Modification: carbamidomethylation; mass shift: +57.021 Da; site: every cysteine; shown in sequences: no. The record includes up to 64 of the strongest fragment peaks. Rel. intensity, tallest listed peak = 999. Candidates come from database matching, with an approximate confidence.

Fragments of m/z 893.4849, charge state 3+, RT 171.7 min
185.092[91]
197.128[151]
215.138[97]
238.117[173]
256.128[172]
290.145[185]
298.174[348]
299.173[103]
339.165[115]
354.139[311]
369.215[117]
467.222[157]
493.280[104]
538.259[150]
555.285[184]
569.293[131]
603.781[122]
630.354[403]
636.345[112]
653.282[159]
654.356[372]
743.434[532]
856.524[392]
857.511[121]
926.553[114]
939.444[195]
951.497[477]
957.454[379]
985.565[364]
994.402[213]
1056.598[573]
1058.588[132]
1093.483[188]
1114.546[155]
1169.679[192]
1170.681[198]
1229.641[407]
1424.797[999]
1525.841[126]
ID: QQNLAVSESPVTPSALAELLNLLDR, 99%
Modifications: none
Chemical formula: C116H196N32O40
Calculated monoisotopic mass: 2677.4287 Da
Matched intensity: 74%
Cleavages seen: 12 of 24
Species: Mus musculus
Residues the ladder does not order: Q1-A5, S7-S9, P10-V11, P13-A15, N21-L23, D24-R25
Peak labels: 185.092 internal SP; 197.128 internal PV; 238.117 internal PSA-18; 256.128 internal PSA; 290.145 y2; 298.174 internal PVT; 354.139 b3-17; 467.222 b4-17; 493.280 y8^2; 538.259 b5-17; 555.285 b5; 569.293 internal PSALAE; 630.354 y5; 636.345 b6-18; 654.356 b6; 743.434 y6; 856.524 y7; 939.444 b9-18; 957.454 b9; 985.565 y8; 1056.598 y9; 1169.679 y10; 1170.681 y10 M+1; 1424.797 y13; 1525.841 y14

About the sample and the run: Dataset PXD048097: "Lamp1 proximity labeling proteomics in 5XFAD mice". Derived from Mus musculus. The sample was digested using trypsin. Fragmentation was carried out by HCD, with Q Exactive as the instrument.